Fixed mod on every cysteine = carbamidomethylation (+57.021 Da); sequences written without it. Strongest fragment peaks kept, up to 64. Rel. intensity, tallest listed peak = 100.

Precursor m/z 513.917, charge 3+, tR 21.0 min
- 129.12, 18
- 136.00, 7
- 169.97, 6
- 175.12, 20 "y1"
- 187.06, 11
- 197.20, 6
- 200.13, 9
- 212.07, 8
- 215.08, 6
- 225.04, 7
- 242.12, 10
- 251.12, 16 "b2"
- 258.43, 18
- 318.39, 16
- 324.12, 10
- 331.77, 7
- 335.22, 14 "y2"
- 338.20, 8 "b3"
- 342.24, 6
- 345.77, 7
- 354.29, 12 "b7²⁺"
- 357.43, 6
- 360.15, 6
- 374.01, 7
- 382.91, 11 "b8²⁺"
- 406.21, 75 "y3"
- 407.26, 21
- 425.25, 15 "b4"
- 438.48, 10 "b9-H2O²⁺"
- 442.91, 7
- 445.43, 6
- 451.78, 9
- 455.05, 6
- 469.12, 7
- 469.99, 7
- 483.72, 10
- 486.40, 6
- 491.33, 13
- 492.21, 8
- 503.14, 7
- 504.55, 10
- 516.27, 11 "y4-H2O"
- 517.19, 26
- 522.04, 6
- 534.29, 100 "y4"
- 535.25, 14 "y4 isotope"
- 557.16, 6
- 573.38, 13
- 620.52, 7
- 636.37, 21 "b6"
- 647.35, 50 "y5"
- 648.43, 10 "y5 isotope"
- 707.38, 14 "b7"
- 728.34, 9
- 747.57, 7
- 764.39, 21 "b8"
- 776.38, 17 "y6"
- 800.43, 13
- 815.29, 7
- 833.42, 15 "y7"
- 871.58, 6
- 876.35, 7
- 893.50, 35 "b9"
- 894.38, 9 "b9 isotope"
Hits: {"IHSSPNAGEIQACR": "99%"}
Molecular formula: C62H102N22O22S
Monoisotopic mass: 1538.7260 Da
Share of listed intensity explained: 56%
Bonds covered: 11 of 13
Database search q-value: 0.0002
Neutral mass: 1538.729 Da
Stretches of unproven order: I1-H2, P5-N6

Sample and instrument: The study covers Rhizobium sp. Leaf68 and Sphingomonas sp. Leaf257. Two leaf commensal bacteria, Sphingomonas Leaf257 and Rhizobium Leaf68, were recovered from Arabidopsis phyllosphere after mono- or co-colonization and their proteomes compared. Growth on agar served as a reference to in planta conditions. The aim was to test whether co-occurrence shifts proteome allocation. Protease for the digest: trypsin. These are HCD spectra acquired on Orbitrap Fusion. Fragments were measured at unit resolution, so match them within 0.5 m/z.